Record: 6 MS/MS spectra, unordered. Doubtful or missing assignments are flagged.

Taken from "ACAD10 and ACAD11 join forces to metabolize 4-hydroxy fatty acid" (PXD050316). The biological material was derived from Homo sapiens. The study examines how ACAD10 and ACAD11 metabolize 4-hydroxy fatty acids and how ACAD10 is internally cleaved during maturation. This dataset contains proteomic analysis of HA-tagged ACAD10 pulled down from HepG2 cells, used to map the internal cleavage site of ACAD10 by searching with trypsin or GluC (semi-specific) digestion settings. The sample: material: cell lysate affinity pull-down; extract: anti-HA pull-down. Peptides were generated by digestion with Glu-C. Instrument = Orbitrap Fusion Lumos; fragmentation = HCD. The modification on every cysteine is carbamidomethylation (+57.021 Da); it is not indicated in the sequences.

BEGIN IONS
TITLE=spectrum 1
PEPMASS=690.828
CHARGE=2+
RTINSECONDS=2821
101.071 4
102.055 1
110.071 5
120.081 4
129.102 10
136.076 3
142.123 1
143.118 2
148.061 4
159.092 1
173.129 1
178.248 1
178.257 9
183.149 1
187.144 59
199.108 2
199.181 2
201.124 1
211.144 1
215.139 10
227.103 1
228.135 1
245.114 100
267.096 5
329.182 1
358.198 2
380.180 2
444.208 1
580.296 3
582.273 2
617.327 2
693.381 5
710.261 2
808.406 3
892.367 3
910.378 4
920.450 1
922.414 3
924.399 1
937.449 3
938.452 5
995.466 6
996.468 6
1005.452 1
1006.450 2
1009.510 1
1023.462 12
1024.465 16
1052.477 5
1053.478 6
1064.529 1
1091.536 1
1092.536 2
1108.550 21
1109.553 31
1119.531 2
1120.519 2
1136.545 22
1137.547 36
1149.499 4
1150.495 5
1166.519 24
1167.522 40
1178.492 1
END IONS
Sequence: TINDEDISLLPE and a sodium ion in place of a proton (+21.982 Da), position not fixed by the fragments
Posterior probability: 0.90
Protein match: U3 small nucleolar ribonucleoprotein protein MPP10 (MPHOSPH10, O00566) | Observed mass: 1379.641 Da
Assigned peaks: imm. E (102.06); y1 (148.06); int IS-CO (173.13); int LP-CO (183.15); a2 (187.14); int IS (201.12); int LP (211.14); b2 (215.14); y2-H2O (227.10); int IN (228.14); y2 (245.11); b3 (329.18); y3 (358.20); b4 (444.21); b6 (710.26); y7 (808.41); b8-H2O (892.37); b8 (910.38); y8 (937.45); a9 (995.47); a9 iso1 (996.47); b9-H2O (1005.45); b9 (1023.46); y9 (1052.48); y9 iso1 (1053.48); a10 (1108.55); b10 (1136.55); y10-NH3 (1149.50); y10-NH3 iso1 (1150.50); y10 (1166.52)

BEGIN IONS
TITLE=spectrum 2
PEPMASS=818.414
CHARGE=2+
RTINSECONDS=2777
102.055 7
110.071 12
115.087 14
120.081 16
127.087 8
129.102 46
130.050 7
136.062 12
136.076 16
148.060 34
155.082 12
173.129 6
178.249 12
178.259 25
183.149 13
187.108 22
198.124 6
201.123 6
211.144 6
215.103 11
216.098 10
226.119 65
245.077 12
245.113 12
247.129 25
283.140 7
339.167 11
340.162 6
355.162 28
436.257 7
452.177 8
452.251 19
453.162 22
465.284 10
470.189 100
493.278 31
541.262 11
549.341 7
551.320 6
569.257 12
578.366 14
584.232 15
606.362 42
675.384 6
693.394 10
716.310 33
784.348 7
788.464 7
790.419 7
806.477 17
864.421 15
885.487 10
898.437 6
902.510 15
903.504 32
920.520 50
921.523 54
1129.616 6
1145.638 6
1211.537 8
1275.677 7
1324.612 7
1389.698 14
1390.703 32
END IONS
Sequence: GPAGPILSLNPQEDVE
Posterior probability: 0.99
Matched intensity: 57% | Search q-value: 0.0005 | Protein match: MKI67 FHA domain-interacting nucleolar phosphoprotein (NIFK, Q9BYG3) | Observed mass: 1634.813 Da | Order not fixed by the main ion series: G1-P2, P5-I6, P11-Q12, E13-D14
Assigned peaks: imm. E (102.06); a2 (127.09); y1-H2O (130.05); y1 (148.06); b2 (155.08); a3 (198.12); b3 (226.12); y2 (247.13); b4 (283.14); int NPQ (340.16); int PQE (355.16); int PAGPI (436.26); a6 (465.28); int PQED (470.19); b6 (493.28); int PAGPIL (549.34); int PQEDV (569.26); a7 (578.37); b7 (606.36); b8-H2O (675.38); b8 (693.39); y6 (716.31); b9-H2O (788.46); b9 (806.48); b10-H2O (902.51); b10 (920.52); b10 iso1 (921.52); b12 (1145.64); b14 (1389.70)

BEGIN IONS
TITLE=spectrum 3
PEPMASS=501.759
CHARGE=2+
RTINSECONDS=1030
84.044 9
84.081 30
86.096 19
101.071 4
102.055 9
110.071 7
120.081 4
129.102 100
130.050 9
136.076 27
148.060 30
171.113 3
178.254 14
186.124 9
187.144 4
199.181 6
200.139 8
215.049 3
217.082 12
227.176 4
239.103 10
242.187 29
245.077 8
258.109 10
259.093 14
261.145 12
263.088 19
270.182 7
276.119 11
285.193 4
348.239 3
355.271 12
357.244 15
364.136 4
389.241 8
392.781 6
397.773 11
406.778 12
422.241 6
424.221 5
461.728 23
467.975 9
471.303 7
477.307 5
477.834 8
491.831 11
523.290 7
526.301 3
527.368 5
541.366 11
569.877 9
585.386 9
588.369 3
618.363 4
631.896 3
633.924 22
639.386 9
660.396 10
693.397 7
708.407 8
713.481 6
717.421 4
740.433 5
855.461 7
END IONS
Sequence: AKAGPTLTDE
Posterior probability: 0.99
Matched intensity: 24% | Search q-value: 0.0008 | Protein match: Something about silencing protein 10 (UTP3, Q9NQZ2) | Observed mass: 1001.503 Da | Order not fixed by the main ion series: A1-K2, A3-T6
Assigned peaks: imm. E-H2O (84.04); imm. K-NH3 (84.08); imm. L/I (86.10); imm. E (102.06); y1-H2O (130.05); y1 (148.06); b2 (200.14); y2-H2O (245.08); y2 (263.09); y3 (364.14); b6 (526.30); b7 (639.39); b8 (740.43); b9 (855.46)

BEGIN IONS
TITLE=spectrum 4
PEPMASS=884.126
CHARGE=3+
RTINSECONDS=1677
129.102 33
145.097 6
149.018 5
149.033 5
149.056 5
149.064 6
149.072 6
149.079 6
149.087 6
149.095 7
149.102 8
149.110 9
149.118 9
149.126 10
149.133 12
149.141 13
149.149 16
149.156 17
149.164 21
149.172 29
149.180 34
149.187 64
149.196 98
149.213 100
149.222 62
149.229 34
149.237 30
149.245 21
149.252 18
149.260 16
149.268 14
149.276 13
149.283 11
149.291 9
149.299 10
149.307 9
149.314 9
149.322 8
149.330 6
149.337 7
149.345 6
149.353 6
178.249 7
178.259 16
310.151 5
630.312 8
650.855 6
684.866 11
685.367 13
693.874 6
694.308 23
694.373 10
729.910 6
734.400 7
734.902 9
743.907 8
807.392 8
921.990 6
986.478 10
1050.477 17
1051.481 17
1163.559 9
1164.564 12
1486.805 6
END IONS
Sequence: TAKATPRLASTNSSVLGADLPSSM[Oxidation]KE via the M+2 peak
Posterior probability: 0.55
Observed mass: 2649.356 Da (M+2 peak)
Assigned peaks: a2 (145.10); y6-CH4SO (630.31); b14-H2O(2+) (684.87); b14-H2O(2+) iso1 (685.37); b14(2+) (693.87); y6 (694.31); b14(2+) iso1 (694.37); b15-H2O(2+) (734.40); b15-H2O(2+) iso1 (734.90); y7 (807.39); y10-CH4SO (986.48); y10 (1050.48); y10 iso1 (1051.48); y11 (1163.56); y11 iso1 (1164.56)

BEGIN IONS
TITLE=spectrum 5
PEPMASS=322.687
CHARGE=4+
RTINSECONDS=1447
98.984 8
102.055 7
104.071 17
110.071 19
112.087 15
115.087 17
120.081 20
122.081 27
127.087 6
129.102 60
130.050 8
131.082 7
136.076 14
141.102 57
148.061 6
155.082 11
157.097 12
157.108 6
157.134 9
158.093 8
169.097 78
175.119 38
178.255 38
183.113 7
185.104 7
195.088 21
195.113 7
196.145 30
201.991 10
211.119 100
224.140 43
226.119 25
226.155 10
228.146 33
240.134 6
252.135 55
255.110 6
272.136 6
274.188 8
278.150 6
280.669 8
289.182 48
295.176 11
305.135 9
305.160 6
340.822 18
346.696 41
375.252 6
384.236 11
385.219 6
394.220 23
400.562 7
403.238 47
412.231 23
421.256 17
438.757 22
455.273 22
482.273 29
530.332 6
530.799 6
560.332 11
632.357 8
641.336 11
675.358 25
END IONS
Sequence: ARPSALDRFVR
Posterior probability: 0.99
Matched intensity: 42% | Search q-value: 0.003 | Protein match: WD repeat-containing protein 46 (WDR46, O15213) | Observed mass: 1286.719 Da | Order not fixed by the main ion series: A1-R2
Assigned peaks: imm. R-NH3 (112.09); imm. F (120.08); y1-H2O (157.11); y1-NH3 (158.09); y1 (175.12); b2-NH3 (211.12); b2 (228.15); y2 (274.19); y4-NH3(2+) (280.67); y4(2+) (289.18); y5(2+) (346.70); a4 (384.24); int LDR (385.22); b4-H2O (394.22); y6(2+) (403.24); b4 (412.23); y3 (421.26); y7(2+) (438.76); y8(2+) (482.27); y9(2+) (530.80); y4-NH3 (560.33); y5-NH3 (675.36)

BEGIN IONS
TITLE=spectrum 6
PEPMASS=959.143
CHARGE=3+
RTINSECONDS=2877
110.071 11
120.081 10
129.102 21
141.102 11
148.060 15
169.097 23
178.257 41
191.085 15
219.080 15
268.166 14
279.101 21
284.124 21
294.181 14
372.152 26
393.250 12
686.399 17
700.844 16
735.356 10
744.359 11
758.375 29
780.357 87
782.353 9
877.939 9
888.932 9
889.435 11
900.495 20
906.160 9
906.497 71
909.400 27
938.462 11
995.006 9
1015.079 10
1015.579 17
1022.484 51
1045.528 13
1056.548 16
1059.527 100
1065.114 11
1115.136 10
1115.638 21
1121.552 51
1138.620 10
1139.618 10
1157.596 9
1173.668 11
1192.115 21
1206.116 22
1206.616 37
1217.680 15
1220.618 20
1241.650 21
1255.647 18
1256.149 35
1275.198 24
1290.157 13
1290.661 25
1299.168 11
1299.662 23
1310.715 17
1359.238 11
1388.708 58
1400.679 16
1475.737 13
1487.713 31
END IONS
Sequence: LPTRAFGPSETNESPAVVLEPPVVSME, carrying a sodium ion in place of a proton (+21.982 Da) at an undetermined site
Posterior probability: 0.90
Protein match: Protein SON (SON, P18583) | Observed mass: 2874.407 Da
Assigned peaks: imm. F (120.08); int PA-CO (141.10); y1 (148.06); int PA (169.10); int SM-CO (191.09); int SM (219.08); int PAV (268.17); y2 (279.10); b3-H2O (294.18); int PPVV (393.25); b6 (686.40); b13(2+) (700.84); b14-H2O(2+) (735.36); b14(2+) (744.36); y7 (758.38); b17(2+) (877.94); y8 (909.40); y9 (1022.48); b10 (1056.55); b20(2+) (1059.53); y10 (1121.55); b11 (1157.60); b23(2+) (1206.12); b23(2+) iso1 (1206.62); y11 (1220.62); b24(2+) (1255.65); b24(2+) iso1 (1256.15); b25-H2O(2+) (1290.16); b25-NH3(2+) (1290.66); b25(2+) (1299.17); b25(2+) iso1 (1299.66); y13 (1388.71); b13 (1400.68); y14 (1475.74); b14 (1487.71)